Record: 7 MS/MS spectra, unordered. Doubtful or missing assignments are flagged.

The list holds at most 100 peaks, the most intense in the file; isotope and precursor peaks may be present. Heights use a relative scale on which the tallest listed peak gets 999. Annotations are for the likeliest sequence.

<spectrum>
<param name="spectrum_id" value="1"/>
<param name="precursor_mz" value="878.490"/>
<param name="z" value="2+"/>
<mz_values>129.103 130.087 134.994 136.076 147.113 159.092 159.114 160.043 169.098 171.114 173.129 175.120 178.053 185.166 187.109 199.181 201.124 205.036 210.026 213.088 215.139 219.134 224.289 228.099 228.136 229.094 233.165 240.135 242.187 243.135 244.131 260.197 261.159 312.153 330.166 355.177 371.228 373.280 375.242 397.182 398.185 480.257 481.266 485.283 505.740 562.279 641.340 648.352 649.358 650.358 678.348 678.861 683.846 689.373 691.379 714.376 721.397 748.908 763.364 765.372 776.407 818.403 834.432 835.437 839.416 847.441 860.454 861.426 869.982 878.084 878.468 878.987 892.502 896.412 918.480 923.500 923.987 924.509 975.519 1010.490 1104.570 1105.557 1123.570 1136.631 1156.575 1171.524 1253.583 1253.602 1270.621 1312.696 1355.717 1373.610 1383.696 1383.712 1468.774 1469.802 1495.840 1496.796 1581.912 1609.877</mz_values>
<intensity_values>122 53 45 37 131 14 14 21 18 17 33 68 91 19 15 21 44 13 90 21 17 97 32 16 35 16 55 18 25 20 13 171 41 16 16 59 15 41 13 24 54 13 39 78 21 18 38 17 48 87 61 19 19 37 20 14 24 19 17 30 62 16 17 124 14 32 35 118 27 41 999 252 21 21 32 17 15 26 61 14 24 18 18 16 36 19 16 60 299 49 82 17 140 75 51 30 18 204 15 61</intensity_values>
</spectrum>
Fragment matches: 147.11 (y1), 260.20 (y2), 373.28 (y3), 1495.84 (y13), 261.16 (b2), 1156.58 (b10), 1270.62 (b11), 1383.70 (b12), 1496.80 (b13), 748.91 (b13^2), 1609.88 (b14), 129.10 (y1-H2O), 130.09 (y1-NH3), 242.19 (y2-H2O), 1010.49 (b9-NH3), 1253.58 (b11-NH3), 683.85 (b12-NH3^2), 233.17 (a2), 1355.72 (a12), 869.98 (prec-NH3^2)
Suggested sequence: LFNGPNVREENIILK, 90%
Calculated monoisotopic mass: 1754.9679 Da

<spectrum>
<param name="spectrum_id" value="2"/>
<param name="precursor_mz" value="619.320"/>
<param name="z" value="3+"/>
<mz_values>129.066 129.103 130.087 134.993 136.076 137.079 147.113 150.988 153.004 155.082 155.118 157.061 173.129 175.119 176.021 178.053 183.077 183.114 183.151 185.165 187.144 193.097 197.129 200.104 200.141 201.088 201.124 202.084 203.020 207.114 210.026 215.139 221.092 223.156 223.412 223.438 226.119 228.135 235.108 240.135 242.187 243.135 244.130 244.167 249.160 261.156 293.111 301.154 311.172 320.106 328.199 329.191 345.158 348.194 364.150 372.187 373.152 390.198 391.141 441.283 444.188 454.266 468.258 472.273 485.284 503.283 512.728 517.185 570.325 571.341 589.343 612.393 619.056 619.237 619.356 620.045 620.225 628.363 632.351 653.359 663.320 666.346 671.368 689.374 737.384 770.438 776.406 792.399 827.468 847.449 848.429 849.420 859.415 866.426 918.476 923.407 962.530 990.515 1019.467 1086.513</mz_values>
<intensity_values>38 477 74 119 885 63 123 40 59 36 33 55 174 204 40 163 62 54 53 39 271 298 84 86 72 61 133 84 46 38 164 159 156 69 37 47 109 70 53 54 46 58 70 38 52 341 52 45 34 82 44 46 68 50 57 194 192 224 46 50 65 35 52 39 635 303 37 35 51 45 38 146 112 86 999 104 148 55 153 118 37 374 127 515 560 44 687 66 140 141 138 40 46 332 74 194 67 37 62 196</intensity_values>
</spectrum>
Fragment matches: 147.11 (y1), 261.16 (y2), 390.20 (y3), 503.28 (y4), 666.35 (y5), 737.38 (y6), 866.43 (y7), 1086.51 (y9), 200.10 (b2), 328.20 (b3), 441.28 (b4), 570.33 (b5), 671.37 (b6), 770.44 (b7), 827.47 (b8), 990.52 (b9), 129.10 (y1-H2O), 130.09 (y1-NH3), 244.13 (y2-NH3), 372.19 (y3-H2O), 183.08 (b2-NH3), 311.17 (b3-NH3), 653.36 (b6-H2O), 962.53 (a9), 348.19 (internal AYL), 364.15 (internal YEA), 136.08 (immonium Y), 137.08 (immonium Y 13C)
Suggested sequence: AQKLETVGYEAYLENK, 99%
Calculated monoisotopic mass: 1854.9363 Da

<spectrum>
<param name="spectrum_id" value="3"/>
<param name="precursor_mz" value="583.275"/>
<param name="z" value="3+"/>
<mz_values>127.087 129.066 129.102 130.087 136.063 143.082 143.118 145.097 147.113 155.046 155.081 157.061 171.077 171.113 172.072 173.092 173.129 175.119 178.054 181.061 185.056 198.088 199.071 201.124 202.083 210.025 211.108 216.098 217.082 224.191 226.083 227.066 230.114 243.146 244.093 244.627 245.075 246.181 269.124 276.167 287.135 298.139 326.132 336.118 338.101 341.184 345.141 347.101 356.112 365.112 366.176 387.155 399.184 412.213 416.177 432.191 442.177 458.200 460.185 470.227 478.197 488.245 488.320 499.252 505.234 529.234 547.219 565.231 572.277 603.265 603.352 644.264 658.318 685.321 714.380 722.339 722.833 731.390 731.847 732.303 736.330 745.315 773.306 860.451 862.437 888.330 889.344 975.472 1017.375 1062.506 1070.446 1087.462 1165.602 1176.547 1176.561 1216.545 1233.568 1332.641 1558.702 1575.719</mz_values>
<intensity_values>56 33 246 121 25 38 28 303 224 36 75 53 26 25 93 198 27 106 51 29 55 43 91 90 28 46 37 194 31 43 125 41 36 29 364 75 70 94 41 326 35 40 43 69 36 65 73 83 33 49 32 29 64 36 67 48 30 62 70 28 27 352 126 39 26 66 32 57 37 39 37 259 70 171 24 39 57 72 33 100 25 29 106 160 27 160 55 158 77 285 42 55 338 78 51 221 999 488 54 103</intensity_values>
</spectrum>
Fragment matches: 147.11 (y1), 246.18 (y2), 488.32 (y4), 603.35 (y5), 860.45 (y7), 975.47 (y8), 488.25 (y8^2), 1062.51 (y9), 1176.55 (y10), 1233.57 (y11), 1332.64 (y12), 1575.72 (y14), 173.09 (b2), 287.14 (b3), 416.18 (b4), 129.10 (y1-H2O), 130.09 (y1-NH3), 714.38 (y6-NH3), 1216.55 (y11-NH3), 658.32 (y12-NH3^2), 722.34 (y13-H2O^2), 722.83 (y13-NH3^2), 1558.70 (y14-NH3), 155.08 (b2-H2O), 269.12 (b3-H2O), 145.10 (a2), 172.07 (internal GN), 198.09 (internal TN-H2O), 202.08 (internal NS), 216.10 (internal TN), 217.08 (internal DE-CO), 226.08 (internal NE-H2O), 227.07 (internal DE-H2O), 243.15 (internal NK), 244.09 (internal NE), 245.08 (internal DE), 345.14 (internal TNE)
Suggested sequence: ATNEVGNSDEQDNKVK, 99%
Calculated monoisotopic mass: 1746.8020 Da

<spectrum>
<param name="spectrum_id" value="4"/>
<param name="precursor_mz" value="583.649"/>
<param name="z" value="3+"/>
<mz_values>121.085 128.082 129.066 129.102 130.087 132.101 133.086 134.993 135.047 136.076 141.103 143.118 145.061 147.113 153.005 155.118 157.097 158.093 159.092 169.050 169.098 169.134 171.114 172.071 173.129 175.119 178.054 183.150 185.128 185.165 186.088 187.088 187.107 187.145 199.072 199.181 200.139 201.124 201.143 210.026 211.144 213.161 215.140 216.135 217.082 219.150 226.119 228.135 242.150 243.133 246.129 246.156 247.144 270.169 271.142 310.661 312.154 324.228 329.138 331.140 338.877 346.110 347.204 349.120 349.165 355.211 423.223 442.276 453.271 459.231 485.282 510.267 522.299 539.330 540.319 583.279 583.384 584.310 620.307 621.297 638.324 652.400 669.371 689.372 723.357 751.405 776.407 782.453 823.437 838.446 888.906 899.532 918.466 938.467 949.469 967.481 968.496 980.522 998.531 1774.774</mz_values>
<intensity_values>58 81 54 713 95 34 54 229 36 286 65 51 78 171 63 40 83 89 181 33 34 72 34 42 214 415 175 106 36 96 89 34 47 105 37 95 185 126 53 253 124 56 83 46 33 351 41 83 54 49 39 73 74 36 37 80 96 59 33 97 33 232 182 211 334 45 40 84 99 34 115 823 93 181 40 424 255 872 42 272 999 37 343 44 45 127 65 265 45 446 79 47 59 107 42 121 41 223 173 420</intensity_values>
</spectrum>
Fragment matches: 175.12 (y1), 246.16 (y2), 347.20 (y3), 510.27 (y4), 638.32 (y5), 751.41 (y6), 838.45 (y7), 967.48 (y8), 145.06 (b2), 331.14 (b3), 459.23 (b4), 669.37 (b6), 782.45 (b7), 998.53 (b9), 158.09 (y1-NH3), 620.31 (y5-H2O), 621.30 (y5-NH3), 310.66 (y5-H2O^2), 949.47 (y8-H2O), 980.52 (b9-H2O), 173.13 (internal SL-CO), 183.15 (internal PI-CO), 199.07 (internal ES-H2O), 201.12 (internal SL), 211.14 (internal PI), 215.14 (internal LE-CO), 217.08 (internal ES), 242.15 (internal LQ), 243.13 (internal LE), 324.23 (internal PIL), 453.27 (internal PILE), 136.08 (immonium Y), 159.09 (immonium W)
Suggested sequence: SGWKPILESLQYTAR, 99%
Calculated monoisotopic mass: 1747.9257 Da

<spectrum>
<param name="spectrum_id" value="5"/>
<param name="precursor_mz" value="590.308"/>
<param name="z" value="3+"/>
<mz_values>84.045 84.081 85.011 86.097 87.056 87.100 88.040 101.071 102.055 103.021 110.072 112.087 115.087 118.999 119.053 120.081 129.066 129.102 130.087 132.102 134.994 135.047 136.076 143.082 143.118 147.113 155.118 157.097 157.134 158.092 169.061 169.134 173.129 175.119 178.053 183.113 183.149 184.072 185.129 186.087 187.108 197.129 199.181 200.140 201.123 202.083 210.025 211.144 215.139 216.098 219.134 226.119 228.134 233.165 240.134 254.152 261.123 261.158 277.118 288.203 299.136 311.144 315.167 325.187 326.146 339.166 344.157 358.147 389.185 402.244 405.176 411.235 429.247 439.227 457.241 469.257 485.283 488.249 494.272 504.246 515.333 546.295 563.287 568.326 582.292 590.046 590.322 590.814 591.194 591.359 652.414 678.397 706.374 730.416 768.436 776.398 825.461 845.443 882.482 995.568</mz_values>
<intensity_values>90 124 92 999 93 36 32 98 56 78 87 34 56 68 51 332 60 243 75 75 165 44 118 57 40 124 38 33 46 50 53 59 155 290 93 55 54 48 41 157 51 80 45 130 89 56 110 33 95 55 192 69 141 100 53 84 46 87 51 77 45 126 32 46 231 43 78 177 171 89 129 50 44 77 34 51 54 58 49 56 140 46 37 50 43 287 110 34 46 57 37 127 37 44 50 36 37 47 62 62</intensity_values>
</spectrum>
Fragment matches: 175.12 (y1), 288.20 (y2), 546.30 (y4), 488.25 (y8^2), 228.13 (b2), 582.29 (b5), 158.09 (y1-NH3), 339.17 (b3-H2O), 200.14 (a2), 325.19 (internal PQV), 84.05 (immonium E-H2O), 86.10 (immonium L/I), 87.06 (immonium N), 88.04 (immonium D), 101.07 (immonium Q), 102.06 (immonium E), 112.09 (immonium R-NH3), 87.10 (immonium L/I 13C)
Suggested sequence: INEPQVLSDNLEELR, 90%
Calculated monoisotopic mass: 1767.9003 Da

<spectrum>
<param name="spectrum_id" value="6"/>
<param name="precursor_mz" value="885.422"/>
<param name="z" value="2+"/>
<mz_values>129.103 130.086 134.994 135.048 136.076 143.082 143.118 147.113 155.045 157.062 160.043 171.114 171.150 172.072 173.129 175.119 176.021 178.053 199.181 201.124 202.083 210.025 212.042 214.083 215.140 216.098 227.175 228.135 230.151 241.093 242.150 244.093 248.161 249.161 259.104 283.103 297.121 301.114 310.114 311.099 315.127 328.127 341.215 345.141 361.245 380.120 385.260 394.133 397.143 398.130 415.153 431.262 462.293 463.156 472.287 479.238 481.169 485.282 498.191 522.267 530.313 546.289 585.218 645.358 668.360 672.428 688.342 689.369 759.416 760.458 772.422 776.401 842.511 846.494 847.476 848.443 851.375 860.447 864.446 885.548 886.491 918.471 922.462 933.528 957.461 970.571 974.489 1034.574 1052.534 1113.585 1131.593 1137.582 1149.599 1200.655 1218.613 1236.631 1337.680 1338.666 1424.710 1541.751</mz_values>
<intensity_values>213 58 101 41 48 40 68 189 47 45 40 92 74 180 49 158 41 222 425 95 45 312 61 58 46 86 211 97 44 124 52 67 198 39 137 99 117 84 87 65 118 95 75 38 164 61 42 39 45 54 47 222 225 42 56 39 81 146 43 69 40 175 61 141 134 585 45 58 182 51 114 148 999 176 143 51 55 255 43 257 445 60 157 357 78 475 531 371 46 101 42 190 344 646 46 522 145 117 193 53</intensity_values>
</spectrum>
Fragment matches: 147.11 (y1), 248.16 (y2), 361.25 (y3), 462.29 (y4), 672.43 (y6), 846.49 (y8), 933.53 (y9), 1034.57 (y10), 1149.60 (y11), 1236.63 (y12), 1337.68 (y13), 1424.71 (y14), 172.07 (b2), 259.10 (b3), 129.10 (y1-H2O), 130.09 (y1-NH3), 230.15 (y2-H2O), 1131.59 (y11-H2O), 1218.61 (y12-H2O), 155.05 (b2-NH3), 241.09 (b3-H2O), 328.13 (b4-H2O), 415.15 (b5-H2O)
Suggested sequence: GNSSSTSDTSSSPLTLTK, 99%
Calculated monoisotopic mass: 1768.8327 Da

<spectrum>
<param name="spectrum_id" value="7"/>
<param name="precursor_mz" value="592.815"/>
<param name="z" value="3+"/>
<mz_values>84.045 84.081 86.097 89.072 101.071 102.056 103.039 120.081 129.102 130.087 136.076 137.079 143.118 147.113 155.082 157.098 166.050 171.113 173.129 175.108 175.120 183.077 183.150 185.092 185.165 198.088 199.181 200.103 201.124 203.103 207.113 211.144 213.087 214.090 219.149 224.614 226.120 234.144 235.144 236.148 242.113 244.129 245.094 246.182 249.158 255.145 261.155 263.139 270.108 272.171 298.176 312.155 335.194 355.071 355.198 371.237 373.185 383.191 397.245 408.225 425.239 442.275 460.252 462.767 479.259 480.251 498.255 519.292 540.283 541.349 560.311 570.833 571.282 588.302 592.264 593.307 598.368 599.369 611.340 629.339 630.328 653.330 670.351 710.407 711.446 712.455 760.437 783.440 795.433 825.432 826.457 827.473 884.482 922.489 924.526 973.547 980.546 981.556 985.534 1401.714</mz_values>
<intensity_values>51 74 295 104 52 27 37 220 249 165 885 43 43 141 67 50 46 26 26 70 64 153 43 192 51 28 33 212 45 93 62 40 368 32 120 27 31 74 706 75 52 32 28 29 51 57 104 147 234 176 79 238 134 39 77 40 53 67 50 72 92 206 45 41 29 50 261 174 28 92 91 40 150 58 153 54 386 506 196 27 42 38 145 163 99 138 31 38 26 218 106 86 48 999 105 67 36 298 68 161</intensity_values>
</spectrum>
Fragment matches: no assignments
Suggested sequence: unassigned

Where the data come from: The study covers Chlamydomonas reinhardtii and Saccharomyces cerevisiae. The study asks how the ER membrane protein Ema19 affects the fate of mitochondrial precursor proteins that fail to be imported in yeast. Digested with trypsin. The peptides were measured on Q Exactive HF. The peak lists were processed by MaxQuant, which moves fragments of known charge to their 1+ m/z.